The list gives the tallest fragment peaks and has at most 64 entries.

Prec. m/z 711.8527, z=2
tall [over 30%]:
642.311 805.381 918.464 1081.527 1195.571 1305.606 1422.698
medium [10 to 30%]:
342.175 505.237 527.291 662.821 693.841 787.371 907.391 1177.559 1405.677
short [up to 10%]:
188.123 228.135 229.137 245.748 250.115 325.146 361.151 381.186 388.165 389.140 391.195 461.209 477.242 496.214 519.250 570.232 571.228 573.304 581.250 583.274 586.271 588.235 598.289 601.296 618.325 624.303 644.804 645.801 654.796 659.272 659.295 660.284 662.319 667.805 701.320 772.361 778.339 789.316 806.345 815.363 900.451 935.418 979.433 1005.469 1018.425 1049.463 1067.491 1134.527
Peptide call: VQNYIYDHTAAK
ID confidence: very high
Precursor error: -2.2 ppm
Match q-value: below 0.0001
Source protein: Vitellogenin-like (LOC113039913, A0A6P6J7D4)
Residues whose order the peaks leave open: H8-T9, A10-K12
Peaks accounted for: 805.381 y7, 1195.571 y10, 1422.698 p, 1305.606 y11-18, 918.464 y8, 642.311 y6, 1081.527 y9, 527.291 y5, 1177.559 y10-18, 787.371 y7-18, 342.175 b3, 505.237 b4, 598.289 y10(2+), 900.451 y8-18, 477.242 a4, 325.146 b3-17, 662.319 y11(2+), 381.186 int HTAA, 1134.527 b9, 391.195 int NYI, 601.296 b5-17, 618.325 b5, 624.303 y6-18, 228.135 b2

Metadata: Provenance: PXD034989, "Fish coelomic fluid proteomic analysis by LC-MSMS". Peptides were produced with trypsin as the protease. Analysis was carried out on timsTOF Pro.